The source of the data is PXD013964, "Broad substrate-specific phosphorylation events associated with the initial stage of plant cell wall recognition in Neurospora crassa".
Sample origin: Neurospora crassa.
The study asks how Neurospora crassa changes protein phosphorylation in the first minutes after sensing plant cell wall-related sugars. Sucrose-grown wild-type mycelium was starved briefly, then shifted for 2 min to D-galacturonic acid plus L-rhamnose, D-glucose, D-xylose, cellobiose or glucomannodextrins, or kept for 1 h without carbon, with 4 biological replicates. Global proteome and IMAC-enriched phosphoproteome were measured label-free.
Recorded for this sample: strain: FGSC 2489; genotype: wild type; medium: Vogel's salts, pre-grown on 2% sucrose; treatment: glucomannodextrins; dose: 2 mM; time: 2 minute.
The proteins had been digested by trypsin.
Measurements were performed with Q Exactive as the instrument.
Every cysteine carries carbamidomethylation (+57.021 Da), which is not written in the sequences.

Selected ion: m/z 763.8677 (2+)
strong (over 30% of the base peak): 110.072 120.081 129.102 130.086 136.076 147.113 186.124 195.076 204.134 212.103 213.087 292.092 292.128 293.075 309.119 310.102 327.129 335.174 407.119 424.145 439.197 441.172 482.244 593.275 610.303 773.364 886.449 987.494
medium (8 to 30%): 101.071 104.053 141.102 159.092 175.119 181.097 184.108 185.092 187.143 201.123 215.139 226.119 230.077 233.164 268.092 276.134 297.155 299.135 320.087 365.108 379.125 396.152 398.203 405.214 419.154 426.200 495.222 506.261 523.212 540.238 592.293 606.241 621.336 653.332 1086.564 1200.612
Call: NPDNVTLYQFMGK, probability 0.99
Molecular formula: C68H103N17O21S | Explained intensity: 79% | Protein's organism: Neurospora crassa | Observed mass: 1525.721 Da
Ion assignments: 147.113 y1, 204.134 y2, 335.174 y3, 482.244 y4, 610.303 y5, 773.364 y6, 886.449 y7, 987.494 y8, 1086.564 y9, 1200.612 y10, 212.103 b2, 327.129 b3, 441.172 b4, 540.238 b5, 129.102 y1-H2O, 130.086 y1-NH3, 186.124 y2-H2O, 593.275 y5-NH3, 592.293 y10-NH3++, 195.076 b2-NH3, 309.119 b3-H2O, 310.102 b3-NH3, 424.145 b4-NH3, 523.212 b5-NH3, 184.108 a2, 299.135 a3, 185.092 PD-CO internal, 187.143 TL-CO internal, 201.123 VT internal, 213.087 PD internal, 215.139 TL internal, 230.077 DN internal, 276.134 QF internal, 292.128 YQ internal, 405.214 LYQ internal, 426.200 PDNV internal, 439.197 YQF internal, 506.261 TLYQ internal, 101.071 Q immonium, 104.053 M immonium, 120.081 F immonium, 136.076 Y immonium